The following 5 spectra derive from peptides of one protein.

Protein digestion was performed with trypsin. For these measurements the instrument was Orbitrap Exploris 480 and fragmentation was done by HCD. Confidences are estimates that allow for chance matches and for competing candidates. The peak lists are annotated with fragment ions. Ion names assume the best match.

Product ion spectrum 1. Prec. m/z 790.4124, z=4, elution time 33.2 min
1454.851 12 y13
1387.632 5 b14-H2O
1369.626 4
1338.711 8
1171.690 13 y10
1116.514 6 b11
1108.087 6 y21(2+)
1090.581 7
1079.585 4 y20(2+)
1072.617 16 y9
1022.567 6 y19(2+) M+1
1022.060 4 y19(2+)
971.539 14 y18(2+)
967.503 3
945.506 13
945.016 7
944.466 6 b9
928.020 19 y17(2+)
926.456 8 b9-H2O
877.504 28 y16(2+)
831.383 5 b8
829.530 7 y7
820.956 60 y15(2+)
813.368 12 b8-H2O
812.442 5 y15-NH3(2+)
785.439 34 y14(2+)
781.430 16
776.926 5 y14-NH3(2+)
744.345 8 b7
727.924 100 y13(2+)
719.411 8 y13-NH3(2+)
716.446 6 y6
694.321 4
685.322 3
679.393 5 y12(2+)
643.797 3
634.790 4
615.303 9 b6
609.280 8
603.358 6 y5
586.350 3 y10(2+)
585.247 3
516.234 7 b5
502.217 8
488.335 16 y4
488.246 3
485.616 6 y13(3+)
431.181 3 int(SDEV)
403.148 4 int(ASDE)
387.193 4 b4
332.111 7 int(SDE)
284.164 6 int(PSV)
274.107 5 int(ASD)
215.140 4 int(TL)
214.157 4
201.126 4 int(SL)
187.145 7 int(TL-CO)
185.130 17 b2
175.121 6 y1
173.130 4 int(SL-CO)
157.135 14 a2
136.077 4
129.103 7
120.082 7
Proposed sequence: IASDEVESLGDTSTLADPSVVNELIDGKKR
Confidence in the match: very strong

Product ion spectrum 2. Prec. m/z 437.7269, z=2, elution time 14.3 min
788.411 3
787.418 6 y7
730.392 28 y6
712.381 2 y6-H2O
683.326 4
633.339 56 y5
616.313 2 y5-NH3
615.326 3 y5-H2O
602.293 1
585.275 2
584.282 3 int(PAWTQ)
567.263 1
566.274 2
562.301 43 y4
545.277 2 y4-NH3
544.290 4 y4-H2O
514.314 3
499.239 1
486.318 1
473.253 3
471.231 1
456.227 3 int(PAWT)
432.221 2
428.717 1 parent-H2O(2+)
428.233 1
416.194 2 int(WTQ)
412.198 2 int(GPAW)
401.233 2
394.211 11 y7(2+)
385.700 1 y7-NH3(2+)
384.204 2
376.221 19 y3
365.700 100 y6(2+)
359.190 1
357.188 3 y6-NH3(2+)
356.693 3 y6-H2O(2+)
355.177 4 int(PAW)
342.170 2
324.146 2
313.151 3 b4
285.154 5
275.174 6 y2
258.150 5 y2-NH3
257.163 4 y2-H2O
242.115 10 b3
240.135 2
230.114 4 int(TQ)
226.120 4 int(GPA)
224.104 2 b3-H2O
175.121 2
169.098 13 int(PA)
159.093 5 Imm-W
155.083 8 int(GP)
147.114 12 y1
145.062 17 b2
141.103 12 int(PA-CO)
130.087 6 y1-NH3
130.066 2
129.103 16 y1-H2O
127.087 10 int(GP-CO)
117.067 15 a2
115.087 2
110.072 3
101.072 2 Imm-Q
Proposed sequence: SGPAWTQK
Confidence in the match: very strong

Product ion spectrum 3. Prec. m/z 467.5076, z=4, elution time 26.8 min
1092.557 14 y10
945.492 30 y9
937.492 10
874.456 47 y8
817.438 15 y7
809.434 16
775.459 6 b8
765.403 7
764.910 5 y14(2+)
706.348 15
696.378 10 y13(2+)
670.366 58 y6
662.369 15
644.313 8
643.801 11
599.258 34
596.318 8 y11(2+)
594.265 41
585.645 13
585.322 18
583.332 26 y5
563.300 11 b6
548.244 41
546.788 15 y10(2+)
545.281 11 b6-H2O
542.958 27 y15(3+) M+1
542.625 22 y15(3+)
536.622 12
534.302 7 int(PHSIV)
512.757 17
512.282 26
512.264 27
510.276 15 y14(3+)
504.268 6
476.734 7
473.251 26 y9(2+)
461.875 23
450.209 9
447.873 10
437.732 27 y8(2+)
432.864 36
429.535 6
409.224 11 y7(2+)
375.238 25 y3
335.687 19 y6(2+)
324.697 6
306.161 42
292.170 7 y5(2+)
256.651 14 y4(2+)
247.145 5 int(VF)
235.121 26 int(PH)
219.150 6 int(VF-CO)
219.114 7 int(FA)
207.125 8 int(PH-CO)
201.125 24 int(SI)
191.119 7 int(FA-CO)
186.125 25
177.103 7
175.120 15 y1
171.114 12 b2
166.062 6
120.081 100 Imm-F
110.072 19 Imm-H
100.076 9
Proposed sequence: IGAPHSIVFAGFSAHSLR
Confidence in the match: very strong

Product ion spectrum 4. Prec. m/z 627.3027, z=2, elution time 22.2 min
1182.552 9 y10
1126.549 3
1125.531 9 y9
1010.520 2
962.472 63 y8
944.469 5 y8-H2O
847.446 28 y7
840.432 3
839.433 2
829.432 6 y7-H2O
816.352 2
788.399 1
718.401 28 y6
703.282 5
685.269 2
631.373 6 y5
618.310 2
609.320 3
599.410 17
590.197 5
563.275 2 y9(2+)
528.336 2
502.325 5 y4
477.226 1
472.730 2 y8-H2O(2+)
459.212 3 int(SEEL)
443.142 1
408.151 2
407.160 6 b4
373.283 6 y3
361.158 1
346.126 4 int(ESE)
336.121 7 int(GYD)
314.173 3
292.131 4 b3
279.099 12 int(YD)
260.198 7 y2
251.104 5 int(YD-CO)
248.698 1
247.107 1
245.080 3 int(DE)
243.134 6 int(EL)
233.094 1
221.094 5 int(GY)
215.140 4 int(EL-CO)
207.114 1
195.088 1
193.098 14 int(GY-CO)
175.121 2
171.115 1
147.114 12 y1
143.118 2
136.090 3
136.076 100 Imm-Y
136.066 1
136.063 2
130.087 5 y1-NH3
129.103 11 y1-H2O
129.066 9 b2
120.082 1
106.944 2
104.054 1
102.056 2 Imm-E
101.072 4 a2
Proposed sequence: AGYDESEELLK
Confidence in the match: very strong

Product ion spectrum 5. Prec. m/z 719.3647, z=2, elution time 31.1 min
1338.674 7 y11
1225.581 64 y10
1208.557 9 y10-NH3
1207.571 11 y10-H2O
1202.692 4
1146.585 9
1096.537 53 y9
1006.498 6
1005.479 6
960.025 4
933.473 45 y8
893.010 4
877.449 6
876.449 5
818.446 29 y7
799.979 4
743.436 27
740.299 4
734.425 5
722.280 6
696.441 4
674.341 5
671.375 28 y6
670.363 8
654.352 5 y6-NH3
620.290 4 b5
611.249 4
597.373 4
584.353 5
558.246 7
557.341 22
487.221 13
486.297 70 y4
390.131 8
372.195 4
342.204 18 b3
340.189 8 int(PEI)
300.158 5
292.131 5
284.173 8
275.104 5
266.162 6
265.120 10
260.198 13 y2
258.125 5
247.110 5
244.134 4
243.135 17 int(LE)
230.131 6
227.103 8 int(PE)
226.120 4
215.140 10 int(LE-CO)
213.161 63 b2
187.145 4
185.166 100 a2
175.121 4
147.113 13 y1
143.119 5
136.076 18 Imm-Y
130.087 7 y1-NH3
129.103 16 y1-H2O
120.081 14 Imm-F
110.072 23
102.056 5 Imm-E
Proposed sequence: VLEYDFNAPEIK
Confidence in the match: strong

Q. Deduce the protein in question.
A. Acetyl-coenzyme A synthetase (acs, A0A4P6HJB5, Solidesulfovibrio carbinolicus).

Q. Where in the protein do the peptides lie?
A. VLEYDFNAPEIK (66-77), IGAPHSIVFAGFSAHSLR (165-182), SGPAWTQK (377-384), AGYDESEELLK (577-587), IASDEVESLGDTSTLADPSVVNELIDGKKR (628-657).

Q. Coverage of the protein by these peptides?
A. In residues: 79 of 661, or 12%.